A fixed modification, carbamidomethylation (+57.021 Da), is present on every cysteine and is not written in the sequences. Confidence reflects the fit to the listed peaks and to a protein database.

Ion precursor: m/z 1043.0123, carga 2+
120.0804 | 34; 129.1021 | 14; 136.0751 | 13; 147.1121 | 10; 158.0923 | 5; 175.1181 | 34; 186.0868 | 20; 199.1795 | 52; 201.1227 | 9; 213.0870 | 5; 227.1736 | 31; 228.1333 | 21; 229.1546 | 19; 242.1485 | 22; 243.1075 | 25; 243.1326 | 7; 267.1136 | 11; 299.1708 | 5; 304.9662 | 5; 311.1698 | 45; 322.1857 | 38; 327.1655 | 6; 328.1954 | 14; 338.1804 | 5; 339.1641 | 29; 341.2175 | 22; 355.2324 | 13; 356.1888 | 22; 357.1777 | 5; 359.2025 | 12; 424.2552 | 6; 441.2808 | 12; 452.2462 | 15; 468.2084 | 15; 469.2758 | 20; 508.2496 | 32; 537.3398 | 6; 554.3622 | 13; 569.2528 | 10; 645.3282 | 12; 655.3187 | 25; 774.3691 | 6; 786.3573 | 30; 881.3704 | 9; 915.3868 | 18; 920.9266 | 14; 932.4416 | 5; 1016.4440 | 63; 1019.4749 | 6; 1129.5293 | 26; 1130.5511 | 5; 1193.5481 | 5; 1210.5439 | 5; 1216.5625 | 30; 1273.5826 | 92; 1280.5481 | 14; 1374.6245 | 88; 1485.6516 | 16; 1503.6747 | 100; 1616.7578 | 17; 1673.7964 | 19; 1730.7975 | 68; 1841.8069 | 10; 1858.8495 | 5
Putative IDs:
1) LLQGGIETGSITEMFGEFR (confidence 99%)
Modified residues: none
Theoretical neutral mass: 2084.0248 Da
Mass error: -7.1 ppm
Share of listed intensity explained: 73%
Bond coverage: 14 of 18
Observed mass: 2084.010 Da
Order not fixed by the main ion series: T12-E13, G16-E17
Peak identities:
- 175.1181: y1
- 322.1857: y2
- 508.2496: y4
- 655.3187: y5
- 786.3573: y6
- 1016.4440: y8
- 1129.5293: y9
- 1216.5625: y10
- 1273.5826: y11
- 1374.6245: y12
- 1503.6747: y13
- 1616.7578: y14
- 1730.7975: y16
- 1858.8495: y17
- 227.1736: b2
- 355.2324: b3
- 469.2758: b5
- 158.0923: y1-NH3
- 1485.6516: y13-H2O
- 920.9266: y17-H2O^2
- 452.2462: b5-NH3
- 199.1795: a2
- 441.2808: a5
- 186.0868: internal QG
- 201.1227: internal SI
- 228.1333: internal GGI
- 242.1485: internal LQ
- 243.1075: internal QGG
- 243.1326: internal IE
- 299.1708: internal LQG
- 356.1888: internal LQGG
- 357.1777: internal GGIE
- 120.0804: F immonium

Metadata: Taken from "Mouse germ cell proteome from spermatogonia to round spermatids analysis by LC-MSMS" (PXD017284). The sample was prepared from Mus musculus. Conditions of this sample: material: male germ cells; fraction: fraction 3. The proteins underwent trypsin digestion. Recorded with HCD fragmentation (instrument: Q Exactive HF).